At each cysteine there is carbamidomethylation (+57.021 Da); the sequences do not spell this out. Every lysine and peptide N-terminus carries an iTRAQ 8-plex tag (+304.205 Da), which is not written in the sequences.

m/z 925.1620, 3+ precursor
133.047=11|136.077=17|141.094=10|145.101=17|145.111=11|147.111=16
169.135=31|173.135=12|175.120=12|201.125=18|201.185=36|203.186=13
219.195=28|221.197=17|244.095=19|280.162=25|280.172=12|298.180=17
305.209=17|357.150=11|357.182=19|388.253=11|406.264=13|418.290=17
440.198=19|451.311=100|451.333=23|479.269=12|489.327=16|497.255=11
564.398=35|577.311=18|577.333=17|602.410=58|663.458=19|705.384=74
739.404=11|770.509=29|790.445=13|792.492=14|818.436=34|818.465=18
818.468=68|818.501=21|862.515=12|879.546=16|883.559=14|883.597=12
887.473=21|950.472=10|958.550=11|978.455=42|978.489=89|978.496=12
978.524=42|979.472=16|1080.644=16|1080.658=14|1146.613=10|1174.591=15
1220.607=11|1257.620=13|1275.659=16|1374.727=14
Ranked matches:
1. TGNQICPVTVLQDYSEVIK isolated at M+1 - likely, 80%
2. TGNQICPVTVLQ(deam)DYSEVIK - long shot, 10%
From protein: Uncharacterized protein (Ahy_A05g023774, A0A445D4G8)
Protein's organism: Arachis hypogaea
Neutral mass: 2772.464 Da (M+1 peak)
Identified fragments (first sequence):
133.047=11 n/a|136.077=17 imm(Y)|141.094=10 n/a|145.101=17 n/a|145.111=11 n/a|147.111=16 n/a
169.135=31 n/a|173.135=12 n/a|175.120=12 n/a|201.125=18 n/a|201.185=36 n/a|203.186=13 n/a
219.195=28 n/a|221.197=17 n/a|244.095=19 n/a|280.162=25 n/a|280.172=12 n/a|298.180=17 n/a
305.209=17 n/a|357.150=11 n/a|357.182=19 n/a|388.253=11 y4-17(2+)|406.264=13 b1|418.290=17 n/a
440.198=19 n/a|451.311=100 y1|451.333=23 n/a|479.269=12 n/a|489.327=16 n/a|497.255=11 n/a
564.398=35 y2|577.311=18 n/a|577.333=17 b3|602.410=58 n/a|663.458=19 y3|705.384=74 b4
739.404=11 n/a|770.509=29 n/a|790.445=13 n/a|792.492=14 n/a|818.436=34 n/a|818.465=18 n/a
818.468=68 b5|818.501=21 n/a|862.515=12 y5-17|879.546=16 y5|883.559=14 n/a|883.597=12 n/a
887.473=21 n/a|950.472=10 n/a|958.550=11 n/a|978.455=42 n/a|978.489=89 n/a|978.496=12 b6
978.524=42 n/a|979.472=16 n/a|1080.644=16 n/a|1080.658=14 n/a|1146.613=10 y17-18(2+)|1174.591=15 n/a
1220.607=11 n/a|1257.620=13 n/a|1275.659=16 b9|1374.727=14 b10

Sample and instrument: The sample comes from Arachis hypogaea. The sample was digested using trypsin. Acquired on TripleTOF 5600.